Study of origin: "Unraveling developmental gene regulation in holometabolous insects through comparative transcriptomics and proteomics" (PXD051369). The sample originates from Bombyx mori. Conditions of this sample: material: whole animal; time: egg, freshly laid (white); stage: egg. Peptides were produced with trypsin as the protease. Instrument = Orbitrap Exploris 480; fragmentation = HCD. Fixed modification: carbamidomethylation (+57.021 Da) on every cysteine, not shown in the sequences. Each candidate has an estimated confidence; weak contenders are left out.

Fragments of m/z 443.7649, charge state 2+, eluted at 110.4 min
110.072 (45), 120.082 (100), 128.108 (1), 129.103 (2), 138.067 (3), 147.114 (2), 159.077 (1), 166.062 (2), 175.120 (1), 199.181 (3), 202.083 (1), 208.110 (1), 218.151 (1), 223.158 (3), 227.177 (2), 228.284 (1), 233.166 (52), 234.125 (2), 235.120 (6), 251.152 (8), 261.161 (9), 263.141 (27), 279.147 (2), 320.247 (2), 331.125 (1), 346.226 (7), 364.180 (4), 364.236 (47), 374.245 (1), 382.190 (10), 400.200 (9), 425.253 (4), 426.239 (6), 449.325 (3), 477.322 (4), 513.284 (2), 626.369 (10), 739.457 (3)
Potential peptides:
1) FILLHPF (98%)
PTMs: none
Chemical formula: C47H67N9O8
Theoretical neutral mass: 885.5113 Da
Mass error: +4.5 ppm
Intensity explained: 87%
Cleavages seen: 5 of 6
Protein match: Glucose-methanol-choline oxidoreductase N-terminal domain-containing protein (A0A8R2R6N7)
Residues: 456-462
Organism: Bombyx mori
Residues the ladder does not order: P6-F7
Peaks accounted for:
110.072 45 Imm-H
120.082 100 Imm-F
128.108 1 unknown
129.103 2 unknown
138.067 3 unknown
147.114 2 unknown
159.077 1 unknown
166.062 2 unknown
175.120 1 unknown
199.181 3 int IL-28
202.083 1 unknown
208.110 1 unknown
218.151 1 unknown
223.158 3 int LH-28
227.177 2 int IL
228.284 1 unknown
233.166 52 a(2)
234.125 2 unknown
235.120 6 int HP
251.152 8 int LH
261.161 9 b(2)
263.141 27 y(2)
279.147 2 unknown
320.247 2 unknown
331.125 1 unknown
346.226 7 unknown
364.180 4 unknown
364.236 47 int LLH
374.245 1 b(3)
382.190 10 y(3)-18
400.200 9 y(3)
425.253 4 unknown
426.239 6 unknown
449.325 3 unknown
477.322 4 int ILLH
513.284 2 y(4)
626.369 10 y(5)
739.457 3 y(6)